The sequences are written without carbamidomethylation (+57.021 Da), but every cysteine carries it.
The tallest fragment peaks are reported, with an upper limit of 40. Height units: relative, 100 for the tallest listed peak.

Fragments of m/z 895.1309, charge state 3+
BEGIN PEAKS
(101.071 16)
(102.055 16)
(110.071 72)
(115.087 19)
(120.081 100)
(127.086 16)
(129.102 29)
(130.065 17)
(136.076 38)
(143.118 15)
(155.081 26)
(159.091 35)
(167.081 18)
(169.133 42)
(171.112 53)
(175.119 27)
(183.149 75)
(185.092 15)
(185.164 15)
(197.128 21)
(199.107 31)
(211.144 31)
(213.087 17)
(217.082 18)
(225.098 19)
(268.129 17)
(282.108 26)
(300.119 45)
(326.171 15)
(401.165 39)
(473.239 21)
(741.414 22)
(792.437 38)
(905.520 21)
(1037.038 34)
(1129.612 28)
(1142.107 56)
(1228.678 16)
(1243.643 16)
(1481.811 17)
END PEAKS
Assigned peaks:
120.081: immonium F
183.149: int(PI-CO)
110.071: immonium H
1142.107: y20++
171.112: a2+
300.119: int(PSD)
169.133: int(PV-CO)
401.165: b4+
136.076: immonium Y
792.437: y6+
1037.038: y18++
199.107: b2+
211.144: int(PI)
1129.612: y9+
175.119: y1+
155.081: int(GP)
282.108: int(PSD-H2O)
741.414: y13++
905.520: y7+
473.239: int(DPIF)
197.128: int(PV)
225.098: int(SH)
167.081: int(PS-H2O)
217.082: int(SE)
1481.811: y13+
213.087: int(DP)
268.129: b3-H2O+
127.086: int(GP-CO)
1228.678: y10+
101.071: immonium Q
102.055: immonium E
326.171: int(DPI)
185.092: int(PS)
Call: TPSDPIFDSEIGPVVSHLYQVINR
How sure: 90%
Modified residues: none; Calculated mass: 2682.3653 Da; Species: Brugia malayi; Neutral mass: 2682.371 Da; Residues whose order the peaks leave open: T1-P2, S3-D4, P5-I6, F7-I11, G12-V14, S16-H17, Y19-N23

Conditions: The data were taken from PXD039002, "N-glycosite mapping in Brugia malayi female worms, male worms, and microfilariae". Material from Brugia malayi was analysed. Experimental condition: material: microfilariae; time: microfilariae; treatment: PNGase F deglycosylation in 18O water; extract: total tryptic peptides (no enrichment). The digest was prepared with trypsin. Data were collected with HCD fragmentation on Q Exactive.